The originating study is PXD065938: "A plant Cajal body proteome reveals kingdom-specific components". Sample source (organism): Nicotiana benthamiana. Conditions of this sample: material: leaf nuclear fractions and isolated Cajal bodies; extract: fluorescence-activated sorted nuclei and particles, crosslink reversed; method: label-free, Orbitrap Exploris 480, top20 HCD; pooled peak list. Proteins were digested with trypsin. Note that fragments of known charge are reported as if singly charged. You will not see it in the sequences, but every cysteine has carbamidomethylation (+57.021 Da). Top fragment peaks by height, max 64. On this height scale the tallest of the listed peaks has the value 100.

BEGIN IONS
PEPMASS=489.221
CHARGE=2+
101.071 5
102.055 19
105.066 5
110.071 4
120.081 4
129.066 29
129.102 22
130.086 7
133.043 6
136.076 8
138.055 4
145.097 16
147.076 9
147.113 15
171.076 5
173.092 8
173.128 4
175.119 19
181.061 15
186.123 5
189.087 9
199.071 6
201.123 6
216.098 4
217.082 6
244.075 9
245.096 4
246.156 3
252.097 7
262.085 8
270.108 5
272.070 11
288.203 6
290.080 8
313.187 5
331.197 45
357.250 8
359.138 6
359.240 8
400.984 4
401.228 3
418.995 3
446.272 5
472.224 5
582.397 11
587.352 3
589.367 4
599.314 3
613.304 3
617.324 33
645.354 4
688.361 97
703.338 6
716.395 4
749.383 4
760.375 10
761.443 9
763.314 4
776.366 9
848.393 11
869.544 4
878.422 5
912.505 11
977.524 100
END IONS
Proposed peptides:
1) (+42.01)-SCAEEALR	85%
2) anything else	15%
PTMs: acetylation on the N-terminus | Monoisotopic mass: 976.4284 Da | Share of listed intensity explained: 31% | Bond coverage: 6 of 7 | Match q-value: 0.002
Fragment annotation: 102.055 [a1] | 133.043 [Imm-C(cam)] | 175.119 [y1] | 262.085 [a2] | 272.070 [b2-H2O] | 288.203 [y2] | 290.080 [b2] | 359.240 [y3] | 599.314 [y5-H2O] | 617.324 [y5] | 688.361 [y6] | 848.393 [y7]